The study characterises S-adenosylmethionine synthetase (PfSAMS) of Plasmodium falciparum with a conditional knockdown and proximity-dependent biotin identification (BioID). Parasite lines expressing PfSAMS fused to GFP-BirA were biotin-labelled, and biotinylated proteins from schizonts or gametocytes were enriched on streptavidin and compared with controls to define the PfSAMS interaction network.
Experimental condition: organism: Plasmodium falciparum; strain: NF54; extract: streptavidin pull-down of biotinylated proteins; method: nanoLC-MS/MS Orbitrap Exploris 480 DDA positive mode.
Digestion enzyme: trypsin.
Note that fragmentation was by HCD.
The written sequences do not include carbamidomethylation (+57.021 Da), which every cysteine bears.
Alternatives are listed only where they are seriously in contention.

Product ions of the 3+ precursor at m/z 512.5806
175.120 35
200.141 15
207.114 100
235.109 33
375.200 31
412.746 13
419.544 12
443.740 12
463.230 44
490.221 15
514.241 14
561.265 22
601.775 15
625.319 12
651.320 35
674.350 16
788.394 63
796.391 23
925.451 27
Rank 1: AYVNYHNLADAER, 99%
Mods: none | Theoretical neutral mass: 1534.7165 Da | Error: +2.3 ppm | Explained intensity: 78% | Cleavages seen: 7 of 12 | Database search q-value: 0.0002 | Termini: one end was not made by the enzyme
Peak annotations: {"y1": 175.12, "a2": 207.11, "b2": 235.11, "y3": 375.20, "y8(2+)": 463.23, "int. VNYH": 514.24, "y5": 561.27, "y11(2+)": 651.32, "y6": 674.35, "y7": 788.39, "y8": 925.45}